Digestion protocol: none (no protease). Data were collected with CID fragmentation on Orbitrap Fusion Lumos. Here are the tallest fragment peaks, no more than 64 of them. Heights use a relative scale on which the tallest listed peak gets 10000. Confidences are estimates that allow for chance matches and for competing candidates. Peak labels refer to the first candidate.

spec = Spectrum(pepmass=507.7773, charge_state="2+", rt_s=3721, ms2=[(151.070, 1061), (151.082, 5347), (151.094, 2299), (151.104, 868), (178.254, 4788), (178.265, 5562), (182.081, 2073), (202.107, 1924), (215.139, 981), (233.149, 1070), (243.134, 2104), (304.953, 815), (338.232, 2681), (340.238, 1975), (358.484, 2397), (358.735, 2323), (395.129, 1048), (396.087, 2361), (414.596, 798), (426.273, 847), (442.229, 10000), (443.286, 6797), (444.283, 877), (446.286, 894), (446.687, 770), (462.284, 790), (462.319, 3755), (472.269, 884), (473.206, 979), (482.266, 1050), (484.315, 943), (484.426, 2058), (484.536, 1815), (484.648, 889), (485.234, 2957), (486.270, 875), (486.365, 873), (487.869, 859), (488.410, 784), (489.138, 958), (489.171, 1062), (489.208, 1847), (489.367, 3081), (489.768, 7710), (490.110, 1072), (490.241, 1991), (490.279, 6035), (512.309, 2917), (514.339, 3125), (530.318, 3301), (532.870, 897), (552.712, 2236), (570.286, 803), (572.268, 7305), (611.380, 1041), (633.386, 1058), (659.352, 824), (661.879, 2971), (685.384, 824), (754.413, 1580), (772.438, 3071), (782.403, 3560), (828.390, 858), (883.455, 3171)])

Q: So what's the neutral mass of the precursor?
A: M = (m/z − 1.00728) × 2 = 1013.540 Da.

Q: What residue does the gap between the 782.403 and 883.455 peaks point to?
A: That is a gap of 101.052, so it matches threonine (T) (residue mass 101.048).

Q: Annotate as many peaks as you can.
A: y2-H2O at 215.139, y2 at 233.149, y4 at 443.286, b4 at 485.234, y5-H2O at 512.309, y5 at 530.318, b5 at 572.268, y6-H2O at 611.380, a7 at 754.413, b7 at 782.403, b8 at 883.455

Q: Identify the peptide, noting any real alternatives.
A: QEQVSPLTL
Confidence in the match: 98%

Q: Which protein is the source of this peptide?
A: Alpha-2-antiplasmin (SERPINF2, P08697), residues 41 to 49.

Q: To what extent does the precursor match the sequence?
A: The deviation from the calculated m/z of 507.7769 is +0.7 ppm.